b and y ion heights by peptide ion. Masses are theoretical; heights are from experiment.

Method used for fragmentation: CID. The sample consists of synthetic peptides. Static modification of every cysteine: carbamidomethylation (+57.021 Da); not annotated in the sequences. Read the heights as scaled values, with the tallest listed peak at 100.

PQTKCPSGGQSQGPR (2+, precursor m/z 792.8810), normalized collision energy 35
Peak: 226.119 / 2.0 <b_2>
Peak: 327.166 / 8.0 <b_3>
Peak: 329.193 / 2.0 <y_3>
Peak: 437.212 / 4.0 <y_9^2+>
Peak: 455.261 / 6.0 <b_4>
Peak: 457.252 / 1.0 <y_4>
Peak: 544.284 / 5.0 <y_5>
Peak: 565.754 / 3.0 <y_11^2+>
Peak: 615.292 / 10.0 <b_5>
Peak: 629.802 / 4.0 <y_12^2+>
Peak: 672.342 / 1.0 <y_6>
Peak: 680.325 / 24.0 <y_13^2+>
Peak: 729.364 / 4.0 <y_7>
Peak: 744.355 / 3.0 <y_14^2+>
Peak: 786.385 / 6.0 <y_8>
Peak: 873.417 / 3.0 <y_9>
Peak: 970.470 / 100.0 <y_10>
Peak: 1041.478 / 2.0 <b_10>
Peak: 1128.510 / 2.0 <b_11>
Peak: 1130.501 / 55.0 <y_11>
Peak: 1256.569 / 3.0 <b_12>
Peak: 1258.596 / 7.0 <y_12>
Peak: 1359.643 / 10.0 <y_13>

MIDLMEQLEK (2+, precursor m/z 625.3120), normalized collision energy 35
Peak: 245.132 / 15.0 <b_2>
Peak: 276.155 / 4.0 <y_2>
Peak: 360.159 / 24.0 <b_3>
Peak: 389.239 / 6.0 <y_3>
Peak: 445.736 / 9.0 <y_7^2+>
Peak: 473.243 / 12.0 <b_4>
Peak: 503.250 / 1.0 <y_8^2+>
Peak: 517.298 / 9.0 <y_4>
Peak: 559.792 / 4.0 <y_9^2+>
Peak: 604.283 / 13.0 <b_5>
Peak: 646.341 / 32.0 <y_5>
Peak: 733.326 / 6.0 <b_6>
Peak: 777.381 / 43.0 <y_6>
Peak: 861.384 / 5.0 <b_7>
Peak: 890.465 / 18.0 <y_7>
Peak: 974.469 / 8.0 <b_8>
Peak: 1005.492 / 100.0 <y_8>
Peak: 1103.511 / 13.0 <b_9>
Peak: 1118.576 / 7.0 <y_9>

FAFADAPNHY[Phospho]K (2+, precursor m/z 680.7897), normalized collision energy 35
Peak: 219.113 / 11.0 <b_2>
Peak: 366.181 / 13.0 <b_3>
Peak: 369.652 / 2.0 <y_5^2+>
Peak: 390.142 / 36.0 <y_2>
Peak: 405.171 / 12.0 <y_6^2+>
Peak: 437.218 / 8.0 <b_4>
Peak: 462.684 / 11.0 <y_7^2+>
Peak: 486.222 / 3.0 <b_9^2+>
Peak: 498.203 / 10.0 <y_8^2+>
Peak: 527.201 / 11.0 <y_3>
Peak: 552.245 / 29.0 <b_5>
Peak: 571.737 / 100.0 <y_9^2+>
Peak: 607.737 / 24.0 <b_10^2+>
Peak: 623.282 / 18.0 <b_6>
Peak: 641.244 / 28.0 <y_4>
Peak: 720.335 / 5.0 <b_7>
Peak: 738.297 / 50.0 <y_5>
Peak: 809.334 / 66.0 <y_6>
Peak: 834.378 / 3.0 <b_8>
Peak: 924.361 / 42.0 <y_7>
Peak: 971.437 / 12.0 <b_9>
Peak: 995.398 / 28.0 <y_8>
Peak: 1142.467 / 13.0 <y_9>
Peak: 1213.504 / 5.0 <y_10>
Peak: 1214.467 / 8.0 <b_10>

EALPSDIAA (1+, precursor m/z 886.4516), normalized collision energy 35
Peak: 314.171 / 2.0 <b_3>
Peak: 498.256 / 10.0 <b_5>
Peak: 573.288 / 100.0 <y_6>
Peak: 613.283 / 20.0 <b_6>
Peak: 686.372 / 22.0 <y_7>
Peak: 726.367 / 96.0 <b_7>
Peak: 797.404 / 84.0 <b_8>

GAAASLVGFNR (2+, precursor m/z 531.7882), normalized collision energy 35
Peak: 175.119 / 3.0 <y_1>
Peak: 200.103 / 5.0 <b_3>
Peak: 271.140 / 5.0 <b_4>
Peak: 289.162 / 7.0 <y_2>
Peak: 353.206 / 1.0 <y_6^2+>
Peak: 358.172 / 4.0 <b_5>
Peak: 432.240 / 15.0 <y_8^2+>
Peak: 436.230 / 14.0 <y_3>
Peak: 467.759 / 6.0 <y_9^2+>
Peak: 471.256 / 19.0 <b_6>
Peak: 493.252 / 61.0 <y_4>
Peak: 503.277 / 100.0 <y_10^2+>
Peak: 570.325 / 25.0 <b_7>
Peak: 592.320 / 52.0 <y_5>
Peak: 627.346 / 7.0 <b_8>
Peak: 705.404 / 14.0 <y_6>
Peak: 774.414 / 5.0 <b_9>
Peak: 792.436 / 21.0 <y_7>
Peak: 863.473 / 7.0 <y_8>
Peak: 888.457 / 3.0 <b_10>

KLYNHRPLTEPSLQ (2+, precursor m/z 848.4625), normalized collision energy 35
Peak: 260.160 / 2.0 <y_2>
Peak: 347.193 / 1.0 <y_3>
Peak: 405.250 / 2.0 <b_3>
Peak: 444.245 / 37.0 <y_4>
Peak: 511.798 / 1.0 <b_8^2+>
Peak: 519.293 / 3.0 <b_4>
Peak: 573.288 / 3.0 <y_5>
Peak: 589.320 / 3.0 <y_10^2+>
Peak: 626.844 / 9.0 <b_10^2+>
Peak: 646.341 / 5.0 <y_11^2+>
Peak: 656.352 / 8.0 <b_5>
Peak: 674.336 / 3.0 <y_6>
Peak: 675.370 / 5.0 <b_11^2+>
Peak: 718.886 / 13.0 <b_12^2+>
Peak: 727.873 / 10.0 <y_12^2+>
Peak: 775.428 / 100.0 <b_13^2+>
Peak: 784.415 / 25.0 <y_13^2+>
Peak: 787.420 / 2.0 <y_7>
Peak: 812.453 / 39.0 <b_6>
Peak: 884.472 / 22.0 <y_8>
Peak: 1022.589 / 10.0 <b_8>
Peak: 1040.573 / 19.0 <y_9>
Peak: 1123.637 / 4.0 <b_9>
Peak: 1177.632 / 17.0 <y_10>
Peak: 1252.680 / 55.0 <b_10>
Peak: 1291.675 / 9.0 <y_11>
Peak: 1436.765 / 1.0 <b_12>
Peak: 1454.739 / 5.0 <y_12>
Peak: 1549.849 / 4.0 <b_13>
Peak: 1567.823 / 2.0 <y_13>

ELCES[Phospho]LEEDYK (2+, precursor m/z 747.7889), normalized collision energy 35
Peak: 243.134 / 7.0 <b_2>
Peak: 310.176 / 49.0 <y_2>
Peak: 398.690 / 4.0 <y_6^2+>
Peak: 403.165 / 6.0 <b_3>
Peak: 425.203 / 35.0 <y_3>
Peak: 482.189 / 1.0 <y_7^2+>
Peak: 532.207 / 9.0 <b_4>
Peak: 546.710 / 1.0 <y_8^2+>
Peak: 554.246 / 87.0 <y_4>
Peak: 626.726 / 69.0 <y_9^2+>
Peak: 683.288 / 100.0 <y_5>
Peak: 699.206 / 67.0 <b_5>
Peak: 796.372 / 13.0 <y_6>
Peak: 812.290 / 3.0 <b_6>
Peak: 941.332 / 7.0 <b_7>
Peak: 963.371 / 51.0 <y_7>
Peak: 1070.375 / 11.0 <b_8>
Peak: 1092.413 / 20.0 <y_8>
Peak: 1185.402 / 16.0 <b_9>
Peak: 1252.444 / 7.0 <y_9>
Peak: 1348.465 / 3.0 <b_10>